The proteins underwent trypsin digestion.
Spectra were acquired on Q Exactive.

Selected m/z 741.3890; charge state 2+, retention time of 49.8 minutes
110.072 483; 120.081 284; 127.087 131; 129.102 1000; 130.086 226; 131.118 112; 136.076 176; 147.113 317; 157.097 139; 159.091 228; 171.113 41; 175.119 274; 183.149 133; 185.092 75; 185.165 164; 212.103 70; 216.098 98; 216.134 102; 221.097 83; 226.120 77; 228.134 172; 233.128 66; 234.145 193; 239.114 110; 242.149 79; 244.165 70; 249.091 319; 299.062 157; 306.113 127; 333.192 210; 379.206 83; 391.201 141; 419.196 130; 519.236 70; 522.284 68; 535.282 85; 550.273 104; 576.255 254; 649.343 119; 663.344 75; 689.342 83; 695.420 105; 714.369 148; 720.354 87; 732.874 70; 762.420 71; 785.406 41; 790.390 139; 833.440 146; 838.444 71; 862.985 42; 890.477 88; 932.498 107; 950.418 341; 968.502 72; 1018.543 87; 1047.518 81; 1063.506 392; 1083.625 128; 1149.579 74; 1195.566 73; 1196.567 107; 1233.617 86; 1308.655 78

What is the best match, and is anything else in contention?
* GVAANHVIQQMWK | 99%

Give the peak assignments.
147.113 y(1); 333.192 y(2); 720.354 y(5); 833.440 y(6); 932.498 y(7); 535.282 y(8)(2+); 663.344 y(11)(2+); 157.097 b(2); 228.134 b(3); 550.273 b(6); 649.343 b(7); 762.420 b(8); 890.477 b(9); 1018.543 b(10); 1149.579 b(11); 130.086 y(1)-NH3; 1308.655 y(11)-NH3; 129.102 a(2); 732.874 p-NH3(2+); 171.113 internal-VA; 242.149 internal-IQ; 110.072 immonium H; 159.091 immonium W
Probably mixed in: M[+15.9949]TGIIC[+57.0215]TIGPSC[+57.0215]R, charge 2, m/z 741.35; its peaks: 175.119 y(1); 249.091 b(2); 306.113 b(3); 419.196 b(4); 519.236 y(4); 576.255 y(5); 689.342 y(6); 790.390 y(7); 950.418 y(8); 1063.506 y(9)